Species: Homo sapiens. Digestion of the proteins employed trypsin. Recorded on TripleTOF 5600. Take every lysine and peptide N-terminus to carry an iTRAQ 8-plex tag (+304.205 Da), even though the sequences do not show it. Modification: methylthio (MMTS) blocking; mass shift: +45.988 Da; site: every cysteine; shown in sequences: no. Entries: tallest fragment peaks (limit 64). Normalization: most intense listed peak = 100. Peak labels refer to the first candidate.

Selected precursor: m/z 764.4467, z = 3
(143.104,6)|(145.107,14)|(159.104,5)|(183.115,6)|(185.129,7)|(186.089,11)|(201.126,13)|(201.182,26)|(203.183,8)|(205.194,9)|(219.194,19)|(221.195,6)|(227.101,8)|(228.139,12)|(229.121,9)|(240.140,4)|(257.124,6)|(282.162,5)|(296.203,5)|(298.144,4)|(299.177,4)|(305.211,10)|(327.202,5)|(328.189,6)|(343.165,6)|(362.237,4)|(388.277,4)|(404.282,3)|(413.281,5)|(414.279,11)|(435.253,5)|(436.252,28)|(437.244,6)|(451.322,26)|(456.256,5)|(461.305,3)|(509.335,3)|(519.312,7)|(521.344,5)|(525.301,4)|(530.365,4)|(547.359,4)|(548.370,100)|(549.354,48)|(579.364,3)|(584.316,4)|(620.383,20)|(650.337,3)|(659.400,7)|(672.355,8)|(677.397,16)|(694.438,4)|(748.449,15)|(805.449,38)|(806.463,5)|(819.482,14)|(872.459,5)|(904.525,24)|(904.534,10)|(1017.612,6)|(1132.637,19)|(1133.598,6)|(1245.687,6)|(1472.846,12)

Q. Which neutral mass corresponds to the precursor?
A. A neutral mass of 2290.318 Da follows from (m/z − 1.00728) × 3.

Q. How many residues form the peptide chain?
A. 16 residues in total.

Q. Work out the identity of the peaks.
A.
y1	451.322
y2	548.370
y4	748.449
y5	819.482
b1	436.252
b3	620.383
b4	677.397
b5	805.449
b6	904.525
b7	1017.612
b8	1132.637
b11	1472.846
y3-H2O	659.400
a2	521.344
internal-IA	185.129
internal-GQ	186.089
internal-EP	227.101
internal-AGQ	257.124
internal-VLD	328.189
internal-DIN	343.165
intact tag	305.211

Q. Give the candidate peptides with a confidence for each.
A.
1) MIAGQVLDINLAAEPK (99%)